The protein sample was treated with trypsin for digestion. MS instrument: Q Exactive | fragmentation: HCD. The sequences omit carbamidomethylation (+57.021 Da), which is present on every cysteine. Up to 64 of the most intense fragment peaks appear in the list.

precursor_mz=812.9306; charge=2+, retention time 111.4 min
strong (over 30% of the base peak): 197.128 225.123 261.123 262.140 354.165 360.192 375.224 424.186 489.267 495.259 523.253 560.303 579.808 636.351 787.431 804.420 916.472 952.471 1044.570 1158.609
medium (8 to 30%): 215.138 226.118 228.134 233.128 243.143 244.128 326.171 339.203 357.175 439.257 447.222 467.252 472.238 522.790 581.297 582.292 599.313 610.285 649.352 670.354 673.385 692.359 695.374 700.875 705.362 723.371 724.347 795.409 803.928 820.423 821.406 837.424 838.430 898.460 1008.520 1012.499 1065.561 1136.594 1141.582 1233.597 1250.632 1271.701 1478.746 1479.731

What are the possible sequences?
  [-17.0265]-QIEINKENIANLDK, almost certain

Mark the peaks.
197.13 a2
225.12 b2
228.13 IN internal
243.14 NK internal
244.13 y2-H2O
262.14 y2
326.17 a3
354.17 b3
357.18 EIN internal
375.22 y3
439.26 a4
467.25 b4
472.24 y4-NH3
489.27 y4
522.79 y9++
560.30 y5
579.81 y10++
581.30 b5
636.35 y11++
673.39 y6
692.36 b6-NH3
700.88 y12++
787.43 y7
803.93 precursor-H2O++
804.42 precursor-NH3++
820.42 b7-H2O
821.41 b7-NH3
838.43 b7
898.46 y8-H2O
916.47 y8
952.47 b8
1044.57 y9
1065.56 b9
1136.59 b10
1141.58 y10-NH3
1158.61 y10
1250.63 b11
1271.70 y11
1478.75 b13

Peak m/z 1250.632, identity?
The signal at m/z 1250.632 corresponds to b11, namely the first 11 residues (QIEINKENIAN), charge 1+.

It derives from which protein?
Peptidoglycan associated lipoprotein (pal, O67903), residues 53 to 66.

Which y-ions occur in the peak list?
y2, y3, y4, y5, y6, y7, y8, y9, y10, y11 and y12.